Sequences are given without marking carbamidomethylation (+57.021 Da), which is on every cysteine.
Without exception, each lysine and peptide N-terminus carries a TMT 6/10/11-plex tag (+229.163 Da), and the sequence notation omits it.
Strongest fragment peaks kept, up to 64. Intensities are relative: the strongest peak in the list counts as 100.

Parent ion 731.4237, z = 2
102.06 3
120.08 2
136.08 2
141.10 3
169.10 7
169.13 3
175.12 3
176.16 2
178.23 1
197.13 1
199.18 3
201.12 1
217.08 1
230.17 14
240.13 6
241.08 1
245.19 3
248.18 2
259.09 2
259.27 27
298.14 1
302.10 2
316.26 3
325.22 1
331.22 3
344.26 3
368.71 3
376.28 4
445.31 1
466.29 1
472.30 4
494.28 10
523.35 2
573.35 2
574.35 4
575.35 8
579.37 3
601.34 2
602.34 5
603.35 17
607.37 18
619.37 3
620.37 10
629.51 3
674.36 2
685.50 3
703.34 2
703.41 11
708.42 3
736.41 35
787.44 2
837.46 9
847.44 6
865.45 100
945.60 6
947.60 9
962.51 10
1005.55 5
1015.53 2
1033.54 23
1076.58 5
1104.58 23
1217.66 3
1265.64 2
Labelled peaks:
m/z 245.19: y2 +IL
m/z 331.22: b1 +T
m/z 494.28: b2 +Y
m/z 607.37: b3 +L
m/z 736.41: b4 +E
m/z 865.45: b5 +E
m/z 962.51: b6 +P
m/z 1033.54: b7 +A
m/z 1104.58: b8 +A
m/z 1217.66: b9 +L
m/z 847.44: b5-H2O
m/z 1015.53: b7-H2O
m/z 466.29: a2
m/z 579.37: a3
m/z 708.42: a4
m/z 837.46: a5
m/z 1005.55: a7
m/z 1076.58: a8
m/z 141.10: int(PA-CO)
m/z 169.10: int(PA)
m/z 240.13: int(PAA)
m/z 241.08: int(EE-H2O)
m/z 259.09: int(EE)
m/z 298.14: int(EPA)
m/z 102.06: imm(E)
m/z 136.08: imm(Y)
m/z 230.17: intact tag
Candidate sequences:
  TYLEEPAALIL | 99%
Chemical formula: C66[13C]4H113N12[15N]O20 | Theoretical neutral mass: 1460.8329 Da | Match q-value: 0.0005 | Source protein: Dihydrolipoyllysine-residue acetyltransferase component of acetoin cleaving system (acoC, O31550) | Location: 388-398 | Residues whose order the peaks leave open: none

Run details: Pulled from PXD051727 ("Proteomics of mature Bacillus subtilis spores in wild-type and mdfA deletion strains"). Biological source: Bacillus subtilis PY79. The sample: strain: PY79; material: mature spores; extract: high pH reversed-phase peptide fraction; fraction: 2. The peptides result from digestion with trypsin. The instrument was Orbitrap Fusion.